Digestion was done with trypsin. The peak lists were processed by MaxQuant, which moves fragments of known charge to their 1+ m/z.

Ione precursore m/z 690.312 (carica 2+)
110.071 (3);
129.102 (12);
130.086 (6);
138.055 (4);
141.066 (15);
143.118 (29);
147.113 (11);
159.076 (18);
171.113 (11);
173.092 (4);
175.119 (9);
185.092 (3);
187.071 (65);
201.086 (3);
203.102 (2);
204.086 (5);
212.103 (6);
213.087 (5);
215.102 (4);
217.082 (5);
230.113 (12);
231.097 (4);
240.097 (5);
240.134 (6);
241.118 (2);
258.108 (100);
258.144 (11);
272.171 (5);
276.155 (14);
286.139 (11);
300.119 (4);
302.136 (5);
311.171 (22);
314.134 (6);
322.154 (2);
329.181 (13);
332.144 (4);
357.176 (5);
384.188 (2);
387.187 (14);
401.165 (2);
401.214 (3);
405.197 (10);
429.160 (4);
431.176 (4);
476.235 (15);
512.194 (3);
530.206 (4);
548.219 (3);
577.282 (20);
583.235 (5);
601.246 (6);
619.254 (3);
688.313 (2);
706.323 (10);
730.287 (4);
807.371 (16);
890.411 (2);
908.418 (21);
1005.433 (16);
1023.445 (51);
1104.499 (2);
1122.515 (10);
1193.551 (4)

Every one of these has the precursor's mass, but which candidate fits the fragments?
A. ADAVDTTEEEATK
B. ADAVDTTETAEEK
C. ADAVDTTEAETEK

Answer: B

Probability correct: 0.99
Fragment annotation: 129.102 -> y1-H2O, 130.086 -> y1-NH3, 143.118 -> internal AV-CO, 147.113 -> y1, 159.076 -> a2, 171.113 -> internal AV, 173.092 -> internal TA, 185.092 -> internal TT-H2O, 187.071 -> b2, 201.086 -> internal AE, 203.102 -> internal TT, 213.087 -> internal TE-H2O, 215.102 -> internal VD, 217.082 -> internal DT, 230.113 -> a3, 231.097 -> internal TE, 240.097 -> b3-H2O, 258.108 -> b3, 258.144 -> y2-H2O, 276.155 -> y2, 286.139 -> internal DAV, 302.136 -> internal ETA, 314.134 -> internal TTE-H2O, 329.181 -> a4, 332.144 -> internal TTE, 357.176 -> b4, 387.187 -> y3-H2O, 401.165 -> internal DAVD, 405.197 -> y3, 431.176 -> internal ETAE, 476.235 -> y4, 577.282 -> y5, 688.313 -> y6-H2O, 706.323 -> y6, 807.371 -> y7, 890.411 -> y8-H2O, 908.418 -> y8, 1005.433 -> y9-H2O, 1023.445 -> y9, 1104.499 -> y10-H2O, 1122.515 -> y10, 1193.551 -> y11